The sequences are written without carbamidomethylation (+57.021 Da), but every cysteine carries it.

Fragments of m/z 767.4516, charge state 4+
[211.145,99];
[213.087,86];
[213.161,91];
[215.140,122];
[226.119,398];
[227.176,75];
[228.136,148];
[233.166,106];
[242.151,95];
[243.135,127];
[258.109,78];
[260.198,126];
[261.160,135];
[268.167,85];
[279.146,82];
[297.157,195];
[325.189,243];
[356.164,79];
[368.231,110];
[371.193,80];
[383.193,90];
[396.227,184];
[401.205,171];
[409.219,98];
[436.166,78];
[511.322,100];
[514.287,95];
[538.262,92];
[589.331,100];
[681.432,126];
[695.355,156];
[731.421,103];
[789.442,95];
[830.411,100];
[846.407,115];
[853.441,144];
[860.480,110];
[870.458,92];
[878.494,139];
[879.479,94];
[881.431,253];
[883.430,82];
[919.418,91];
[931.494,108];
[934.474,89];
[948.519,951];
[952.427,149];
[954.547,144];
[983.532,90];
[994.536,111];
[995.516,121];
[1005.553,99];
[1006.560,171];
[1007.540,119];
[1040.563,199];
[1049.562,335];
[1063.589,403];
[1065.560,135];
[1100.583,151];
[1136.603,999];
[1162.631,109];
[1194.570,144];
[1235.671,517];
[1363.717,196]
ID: SLEAIVQEIKPTALIGVAAVGGAFTEQILK
Probability: 90%
PTMs: none
Molecular formula: C140H236N34O42
Calculated mass: 3065.7376 Da
Error: +12.9 ppm
Explained intensity: 17%
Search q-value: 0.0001
Source protein: Malic enzyme (ME1, H0UZ21)
Protein's organism: Cavia porcellus
Neutral mass: 3065.777 Da
Matched peaks:
260.198 → y(2)
383.193 → b(4)-H2O
401.205 → b(4)
514.287 → b(5)
731.421 → y(6)
853.441 → b(8)-NH3
860.480 → y(7)-H2O
870.458 → b(8)
878.494 → y(7)
983.532 → b(9)
1006.560 → y(9)
1063.589 → y(10)
1162.631 → y(11)
Apparently also in the isolation window: APQVSTPTLVEYAR, charge 2, m/z 766.42; its peaks: b(3) 297.157, b(4) 396.227, y(3) 409.219, y(4) 538.262, y(8) 948.519, y(9) 1049.562, y(10) 1136.603, y(11) 1235.671, y(12) 1363.717

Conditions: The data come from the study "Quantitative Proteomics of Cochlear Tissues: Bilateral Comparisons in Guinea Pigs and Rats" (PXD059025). Organisms in this study: Rattus norvegicus and Cavia porcellus. The sample: run type: fraction series; material: cochlea (whole tissue); health: healthy; extract: SDS-PAGE in-gel trypsin digest; fraction: gel slice 4. Protein digestion was performed with trypsin. How were the spectra acquired? On Q Exactive, using HCD.